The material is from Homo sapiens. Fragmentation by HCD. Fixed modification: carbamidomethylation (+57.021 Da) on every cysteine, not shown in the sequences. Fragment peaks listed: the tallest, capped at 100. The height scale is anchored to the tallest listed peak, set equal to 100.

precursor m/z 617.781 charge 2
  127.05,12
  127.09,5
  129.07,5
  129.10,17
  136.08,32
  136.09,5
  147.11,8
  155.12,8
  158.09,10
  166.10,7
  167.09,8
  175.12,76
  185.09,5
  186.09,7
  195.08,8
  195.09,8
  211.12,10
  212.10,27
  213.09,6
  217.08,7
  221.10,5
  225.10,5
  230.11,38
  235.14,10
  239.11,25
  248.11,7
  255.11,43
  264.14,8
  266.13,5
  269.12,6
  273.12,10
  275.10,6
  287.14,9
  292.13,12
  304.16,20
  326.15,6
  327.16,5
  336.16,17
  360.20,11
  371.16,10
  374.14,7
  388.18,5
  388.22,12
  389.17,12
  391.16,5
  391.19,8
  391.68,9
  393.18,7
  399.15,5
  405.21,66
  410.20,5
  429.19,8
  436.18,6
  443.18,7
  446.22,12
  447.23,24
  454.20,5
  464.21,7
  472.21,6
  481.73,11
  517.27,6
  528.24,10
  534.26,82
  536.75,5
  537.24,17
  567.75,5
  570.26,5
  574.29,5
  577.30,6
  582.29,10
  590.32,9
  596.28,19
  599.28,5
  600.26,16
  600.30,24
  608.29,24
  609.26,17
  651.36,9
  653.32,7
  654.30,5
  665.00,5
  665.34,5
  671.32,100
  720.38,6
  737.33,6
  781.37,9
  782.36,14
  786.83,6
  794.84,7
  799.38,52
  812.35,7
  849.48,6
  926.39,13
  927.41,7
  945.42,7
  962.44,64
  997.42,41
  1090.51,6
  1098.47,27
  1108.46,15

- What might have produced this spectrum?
  1. [Carbamyl]-TQYQHSSGQR - confident, 99%

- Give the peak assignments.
  175.12 -> y1; 360.20 -> y3; 447.23 -> y4; 534.26 -> y5; 671.32 -> y6; 336.16 -> y6++; 799.38 -> y7; 962.44 -> y8; 481.73 -> y8++; 1090.51 -> y9; 273.12 -> b2; 436.18 -> b3; 158.09 -> y1-NH3; 653.32 -> y6-H2O; 327.16 -> y6-H2O++; 781.37 -> y7-H2O; 782.36 -> y7-NH3; 391.19 -> y7-H2O++; 391.68 -> y7-NH3++; 945.42 -> y8-NH3; 536.75 -> y9-H2O++; 537.24 -> y9-NH3++; 255.11 -> b2-H2O; 186.09 -> int(GQ); 225.10 -> int(HS); 264.14 -> int(QY-CO); 266.13 -> int(QH); 292.13 -> int(QY); 429.19 -> int(YQH); 136.08 -> immonium Y